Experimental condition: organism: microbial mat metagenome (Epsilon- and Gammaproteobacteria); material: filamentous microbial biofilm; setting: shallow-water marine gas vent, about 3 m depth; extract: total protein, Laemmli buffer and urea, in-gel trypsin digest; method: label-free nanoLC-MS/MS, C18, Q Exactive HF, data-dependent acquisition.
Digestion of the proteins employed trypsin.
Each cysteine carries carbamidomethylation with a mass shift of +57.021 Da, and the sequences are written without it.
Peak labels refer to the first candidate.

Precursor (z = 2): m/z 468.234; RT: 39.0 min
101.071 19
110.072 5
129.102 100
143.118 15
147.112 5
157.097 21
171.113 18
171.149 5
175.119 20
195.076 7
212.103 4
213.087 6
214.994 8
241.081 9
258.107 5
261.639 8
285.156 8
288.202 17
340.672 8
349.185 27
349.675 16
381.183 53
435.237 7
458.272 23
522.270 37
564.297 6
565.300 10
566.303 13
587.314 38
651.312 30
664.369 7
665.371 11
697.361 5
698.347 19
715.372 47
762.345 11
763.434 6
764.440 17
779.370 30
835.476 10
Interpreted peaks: 101.071 is immonium Q | 129.102 is a2+ | 157.097 is b2+ | 175.119 is y1+ | 258.107 is int. QE | 261.639 is y4++ | 285.156 is b3+ | 288.202 is y2+ | 381.183 is y6-H2O++ | 435.237 is y3+ | 458.272 is y4-CH4SO+ | 522.270 is y4+ | 587.314 is y5-CH4SO+ | 651.312 is y5+ | 715.372 is y6-CH4SO+ | 762.345 is y6-NH3+ | 779.370 is y6+
Putative peptide: GVQESM(+15.99)LR
Match confidence: 99%
Mods: oxidation on M6; Cleavages seen: 6 of 7; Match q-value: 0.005; Observed mass: 934.453 Da; Stretches of unproven order: G1-V2